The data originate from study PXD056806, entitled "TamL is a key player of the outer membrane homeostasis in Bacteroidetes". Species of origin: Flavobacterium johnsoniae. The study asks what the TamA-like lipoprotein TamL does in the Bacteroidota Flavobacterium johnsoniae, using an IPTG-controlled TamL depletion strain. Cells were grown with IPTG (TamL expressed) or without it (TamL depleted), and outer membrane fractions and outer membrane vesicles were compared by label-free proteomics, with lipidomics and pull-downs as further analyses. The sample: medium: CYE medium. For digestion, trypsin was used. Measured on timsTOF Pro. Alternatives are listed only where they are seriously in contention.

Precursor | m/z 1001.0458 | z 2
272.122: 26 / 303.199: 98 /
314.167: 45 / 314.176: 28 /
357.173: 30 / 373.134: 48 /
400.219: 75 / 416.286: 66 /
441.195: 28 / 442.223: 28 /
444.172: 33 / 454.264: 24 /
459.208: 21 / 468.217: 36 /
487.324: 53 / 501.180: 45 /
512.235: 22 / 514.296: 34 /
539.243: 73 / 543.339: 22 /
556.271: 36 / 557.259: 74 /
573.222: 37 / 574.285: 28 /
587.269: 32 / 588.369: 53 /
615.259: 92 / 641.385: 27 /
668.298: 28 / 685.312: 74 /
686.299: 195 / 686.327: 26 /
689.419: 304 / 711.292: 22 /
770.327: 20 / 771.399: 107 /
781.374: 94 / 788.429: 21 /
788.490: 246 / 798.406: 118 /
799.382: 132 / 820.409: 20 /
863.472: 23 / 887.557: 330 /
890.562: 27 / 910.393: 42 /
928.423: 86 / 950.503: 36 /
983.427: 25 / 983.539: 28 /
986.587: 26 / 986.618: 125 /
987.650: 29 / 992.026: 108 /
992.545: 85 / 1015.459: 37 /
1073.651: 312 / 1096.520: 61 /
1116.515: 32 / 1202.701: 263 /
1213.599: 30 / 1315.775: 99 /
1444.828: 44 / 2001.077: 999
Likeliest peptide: LAGDAQ[Deamidated]ELESVVVTTALGVK, 0.95
Modifications: deamidation on Q6 | Error: +4.6 ppm | Matched intensity: 73% | Protein match: SusC-like TonB-dependent receptor (Fjoh_0403, A5FMY7) | Protein positions: 94-113 | Organism: Flavobacterium johnsoniae | Measured neutral mass: 2000.077 Da | Stretches of unproven order: L1-D4, A5-Q6, G18-K20
Marked peaks:
303.199  y3
416.286  y4
487.324  y5
588.369  y6
689.419  y7
788.490  y8
887.557  y9
986.618  y10
1073.651  y11
1202.701  y12
1315.775  y13
1444.828  y14
357.173  b4
557.259  b6
686.299  b7
799.382  b8
928.423  b9
1015.459  b10
1213.599  b12
539.243  b6-H2O
668.298  b7-H2O
781.374  b8-H2O
1096.520  b11-H2O
992.026  prec-H2O^2
2001.077  prec
373.134  internal GDAQ[Deamidated]
459.208  internal ELES